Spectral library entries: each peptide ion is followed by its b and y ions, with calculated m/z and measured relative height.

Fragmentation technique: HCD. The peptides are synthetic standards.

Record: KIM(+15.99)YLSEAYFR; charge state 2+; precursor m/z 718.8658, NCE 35
175.119;44 y1
242.186;28 b2
322.187;14 y2
343.169;1 y5^2+
389.222;15 b3
485.251;12 y3
552.285;5 b4
556.288;47 y4
598.276;3 y9^2+
654.818;1 y10^2+
665.369;5 b5
685.330;21 y5
752.401;2 b6
772.362;100 y6
881.444;2 b7
885.446;64 y7
952.481;3 b8
1048.510;84 y8
1115.544;3 b9
1195.545;30 y9
1308.629;5 y10

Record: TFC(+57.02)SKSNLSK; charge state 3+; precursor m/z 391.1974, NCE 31
147.113;36 y1
234.145;39 y2
249.123;12 b2
338.703;3 y6^2+
347.229;7 y3
382.219;15 y7^2+
409.154;3 b3
461.272;8 y4
462.234;100 y8^2+
535.769;27 y9^2+
548.304;43 y5
676.399;15 y6
763.431;29 y7
923.461;5 y8

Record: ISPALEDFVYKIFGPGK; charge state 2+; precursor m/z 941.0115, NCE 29
147.113;2 y1
201.123;3 b2
204.134;1 y2
298.176;1 b3
301.187;10 y3
358.208;16 y4
369.213;11 b4
482.297;5 b5
505.277;15 y5
611.340;3 b6
618.361;8 y6
635.845;1 y11^2+
700.366;2 y12^2+
726.367;1 b7
746.456;9 y7
756.909;8 y13^2+
792.427;4 y14^2+
840.953;100 y15^2+
873.435;2 b8
884.469;20 y16^2+
909.519;20 y8
972.504;3 b9
1008.588;10 y9
1135.567;2 b10
1155.656;11 y10
1263.662;1 b11
1270.683;14 y11
1376.746;2 b12
1399.726;16 y12
1512.810;6 y13
1523.814;3 b13
1580.836;1 b14
1583.847;3 y14
1680.900;3 y15

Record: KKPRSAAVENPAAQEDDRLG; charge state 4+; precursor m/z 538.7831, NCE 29
129.102;3 b2^2+
189.123;1 y2
257.197;1 b2
280.180;1 b8^3+
323.194;1 b9^3+
345.224;2 y3
352.664;1 y6^2+
361.209;4 b10^3+
370.232;1 b7^2+
393.560;3 b11^3+
416.693;2 y7^2+
417.239;2 b12^3+
419.767;2 b8^2+
440.918;1 b13^3+
452.212;1 y8^2+
460.251;4 y4
483.604;1 b14^3+
484.288;5 b9^2+
526.618;1 b15^3+
536.257;2 y10^2+
541.309;100 b10^2+
575.278;8 y5
589.836;2 b11^2+
625.354;14 b12^2+
655.336;1 b18^3+
660.873;8 b13^2+
675.343;1 y19^3+
704.321;11 y6
724.902;2 b14^2+
832.380;9 y7
838.526;1 b8
903.417;15 y8
967.568;1 b9
974.454;1 y9
1081.611;1 b10

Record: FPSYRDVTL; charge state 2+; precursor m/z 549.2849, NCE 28
132.102;8 y1
233.150;13 y2
245.128;10 b2
326.166;1 b5^2+
332.160;2 b3
332.218;1 y3
383.680;2 b6^2+
427.224;1 y7^2+
433.214;5 b7^2+
475.751;100 y8^2+
483.738;9 b8^2+
603.346;3 y5
651.325;1 b5
766.409;8 y6
853.441;57 y7
865.420;12 b7
950.494;26 y8
966.468;7 b8

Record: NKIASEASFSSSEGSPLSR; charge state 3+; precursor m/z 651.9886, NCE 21
175.119;8 y1
236.648;8 y4^2+
243.145;5 b2
262.151;7 y2
416.712;10 y8^2+
427.266;11 b4
460.228;11 y9^2+
472.288;36 y4
503.744;8 y10^2+
518.259;12 b10^2+
559.320;20 y5
561.775;7 b11^2+
577.278;30 y11^2+
605.291;7 b12^2+
616.341;100 y6
643.341;56 b6
669.812;15 b13^2+
698.323;8 b14^2+
714.378;6 b7
741.839;11 b15^2+
745.384;40 y7
832.416;29 y8
856.410;8 y17^2+
890.423;12 b18^2+
919.448;26 y9
920.458;8 y18^2+
948.479;21 b9
1006.480;16 y10
1035.510;11 b10

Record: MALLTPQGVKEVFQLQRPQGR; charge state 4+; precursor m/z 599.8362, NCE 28
175.119;4 y1
203.085;35 b2
457.252;2 y4
565.315;2 y9^2+
590.664;6 y15^3+
614.849;3 y10^2+
623.015;100 y16^3+
647.364;2 b17^3+
656.697;76 y17^3+
679.370;6 y11^2+
694.392;23 y18^3+
707.892;3 b13^2+
732.087;28 y19^3+
743.418;9 y12^2+
755.766;13 y20^3+
821.463;13 y14^2+
885.492;6 y15^2+
934.018;37 y16^2+
984.542;8 y17^2+
1041.084;3 y18^2+

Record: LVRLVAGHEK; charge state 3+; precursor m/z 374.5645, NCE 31
147.113;19 y1
185.134;8 b3^2+
207.111;8 y3^2+
213.160;3 b2
235.622;4 y4^2+
241.676;5 b4^2+
271.140;7 y5^2+
276.155;19 y2
291.210;5 b5^2+
369.261;39 b3
413.214;23 y3
455.267;32 y8^2+
470.236;31 y4
482.345;38 b4
504.801;100 y9^2+
541.273;62 y5
581.413;18 b5
640.341;7 y6
709.472;9 b7
753.425;3 y7